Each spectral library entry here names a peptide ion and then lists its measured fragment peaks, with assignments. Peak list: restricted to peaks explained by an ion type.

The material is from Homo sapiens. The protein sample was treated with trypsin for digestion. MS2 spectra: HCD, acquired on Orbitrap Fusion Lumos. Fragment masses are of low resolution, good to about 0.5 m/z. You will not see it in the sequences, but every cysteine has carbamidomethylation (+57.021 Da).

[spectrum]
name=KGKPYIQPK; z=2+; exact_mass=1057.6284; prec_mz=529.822
129.1   1000 [y1-H2O]
147.1   170 [y1]
186.1   184 [b2]
226.1   125 [y2-H2O]
244.1   612 [y2]
314.1   317 [b3]
355.1   105 [y3-NH3]
394.2   101 [b4-NH3]
437.2   131 [y7^2]
521.1   386 [parent-H2O^2]
687.4   136 [b6]
745.4   816 [y6]
746.3   330 [y6 isotope]
815.4   444 [b7]
816.4   231 [b7 isotope]
930.5   243 [y8]
931.5   158 [y8 isotope]
Posterior probability: 99%